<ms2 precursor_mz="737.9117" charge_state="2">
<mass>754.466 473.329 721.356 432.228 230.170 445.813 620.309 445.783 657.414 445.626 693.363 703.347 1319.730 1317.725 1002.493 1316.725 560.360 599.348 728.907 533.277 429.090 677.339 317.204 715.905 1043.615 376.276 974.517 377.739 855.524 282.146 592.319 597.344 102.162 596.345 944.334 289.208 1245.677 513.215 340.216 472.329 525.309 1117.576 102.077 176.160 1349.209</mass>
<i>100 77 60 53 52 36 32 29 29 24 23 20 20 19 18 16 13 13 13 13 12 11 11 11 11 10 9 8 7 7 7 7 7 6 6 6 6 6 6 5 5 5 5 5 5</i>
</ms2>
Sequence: (tmt)-SDTSTPPSPK(tmt), probability 99%
Modified residues: a TMT 6/10/11-plex tag on the N-terminus and a TMT 6/10/11-plex tag on K10
Elemental formula: C58[13C]8H109N13[15N]2O22
Precursor mass error: +0.5 ppm
Explained intensity: 65%
Backbone bonds with an ion: 9 of 9
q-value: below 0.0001
Protein: Calnexin (Canx, P35565)
Taxon: Rattus norvegicus
Precursor neutral mass: 1473.809 Da
Matched peaks:
y5+ 754.466
y2+ 473.329
b5+ 721.356
b2+ 432.228
whole tag 230.170
b4+ 620.309
y4+ 657.414
a5+ 693.363
b5-H2O+ 703.347
b8+ 1002.493
y3+ 560.360
prec-H2O++ 728.907
b3+ 533.277
b1+ 317.204
y1+ 376.276
y5++ 377.739
internal-PPS 282.146
a1+ 289.208

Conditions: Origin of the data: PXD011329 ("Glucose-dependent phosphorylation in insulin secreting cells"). Source organism: Rattus norvegicus. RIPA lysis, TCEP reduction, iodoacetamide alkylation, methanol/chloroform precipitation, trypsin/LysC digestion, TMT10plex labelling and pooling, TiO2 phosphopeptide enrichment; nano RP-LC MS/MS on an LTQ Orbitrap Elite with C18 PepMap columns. Experimental condition: strain: INS-1E; material: cell lysate; medium: Krebs-Ringer bicarbonate HEPES buffer; multiplexed conditions: high glucose 16.7 mM and low glucose 2.5 mM at 5, 30 and 60 min. Peptides were generated by digestion with trypsin. For these measurements the instrument was LTQ Orbitrap Elite.